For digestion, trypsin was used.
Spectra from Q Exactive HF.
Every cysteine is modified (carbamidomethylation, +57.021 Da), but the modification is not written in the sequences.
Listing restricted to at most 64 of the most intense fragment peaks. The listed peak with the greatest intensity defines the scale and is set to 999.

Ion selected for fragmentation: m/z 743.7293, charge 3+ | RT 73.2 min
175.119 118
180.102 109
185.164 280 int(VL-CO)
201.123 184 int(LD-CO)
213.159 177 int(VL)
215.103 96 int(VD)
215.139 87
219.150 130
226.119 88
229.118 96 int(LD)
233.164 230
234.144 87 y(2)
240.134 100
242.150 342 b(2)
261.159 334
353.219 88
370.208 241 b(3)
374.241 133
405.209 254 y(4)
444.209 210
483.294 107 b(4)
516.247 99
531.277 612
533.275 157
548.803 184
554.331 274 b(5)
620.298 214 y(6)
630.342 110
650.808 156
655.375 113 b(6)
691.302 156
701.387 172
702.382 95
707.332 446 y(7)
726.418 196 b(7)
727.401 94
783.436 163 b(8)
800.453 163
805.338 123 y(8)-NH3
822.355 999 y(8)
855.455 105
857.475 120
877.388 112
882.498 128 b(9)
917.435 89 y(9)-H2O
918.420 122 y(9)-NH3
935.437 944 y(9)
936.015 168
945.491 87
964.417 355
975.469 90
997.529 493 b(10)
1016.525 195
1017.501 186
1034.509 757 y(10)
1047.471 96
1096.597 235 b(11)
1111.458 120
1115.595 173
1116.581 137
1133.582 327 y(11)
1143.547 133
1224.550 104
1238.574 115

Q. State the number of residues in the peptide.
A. Its length is 22 residues.

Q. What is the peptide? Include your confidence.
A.
- LQQLATAGVDVVVLDSSQGNSK (prob. 99%)

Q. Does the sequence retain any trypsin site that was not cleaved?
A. No, none.

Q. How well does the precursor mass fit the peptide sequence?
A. Expected m/z 743.7289; deviation +0.6 ppm.